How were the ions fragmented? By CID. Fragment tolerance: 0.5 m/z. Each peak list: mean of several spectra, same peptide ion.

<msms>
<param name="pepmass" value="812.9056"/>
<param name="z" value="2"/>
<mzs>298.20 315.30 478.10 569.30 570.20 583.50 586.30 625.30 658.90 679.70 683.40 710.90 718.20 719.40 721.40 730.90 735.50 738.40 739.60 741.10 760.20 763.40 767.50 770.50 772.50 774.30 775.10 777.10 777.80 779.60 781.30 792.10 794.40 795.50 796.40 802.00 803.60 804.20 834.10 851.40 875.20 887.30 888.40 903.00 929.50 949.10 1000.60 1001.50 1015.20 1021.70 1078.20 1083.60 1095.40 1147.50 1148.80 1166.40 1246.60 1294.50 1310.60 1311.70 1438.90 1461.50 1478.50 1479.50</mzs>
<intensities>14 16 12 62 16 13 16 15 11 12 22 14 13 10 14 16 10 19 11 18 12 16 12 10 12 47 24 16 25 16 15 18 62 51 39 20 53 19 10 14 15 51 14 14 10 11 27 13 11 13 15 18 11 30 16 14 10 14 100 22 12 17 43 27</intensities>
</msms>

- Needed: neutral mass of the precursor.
  Subtract 1.00728 from the m/z and multiply the result by 2: 1623.797 Da.

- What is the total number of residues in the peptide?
  Peptide length = 13 residues.

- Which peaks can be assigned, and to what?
  y7 = 774.30; y8 +L = 887.30; y9 +I = 1000.60; y10 +M[+15.9949] = 1147.50; y11 +Y = 1310.60; b2 +WQ = 315.30; b3 +Y = 478.10; b4 +M[+15.9949] = 625.30; b5 +I = 738.40; b6 +L = 851.40; b8 +DE = 1095.40; b9 +A = 1166.40; b10 +Q = 1294.50; b12 +AI = 1478.50; b2-NH3 = 298.20; b5-NH3 = 721.40; b12-NH3 = 1461.50; precursor-H2O^2 = 803.60; b5+i = 739.60; y8+i = 888.40; y9+i = 1001.50; y11+i = 1311.70; b12+i = 1479.50

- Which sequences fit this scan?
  {"WQYM[+15.9949]ILDEAQAIK": "99%"}

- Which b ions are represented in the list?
  b2, b3, b4, b5, b6, b8, b9, b10 and b12.

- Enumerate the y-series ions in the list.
  y7, y8, y9, y10 and y11.

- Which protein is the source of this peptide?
  Chromatin-remodeling ATPase INO80 (ino80, O14148), residues 971 to 983.

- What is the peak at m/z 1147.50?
  Peak m/z 1147.50 -> y10: the last 10 residues (MILDEAQAIK), charge 1+.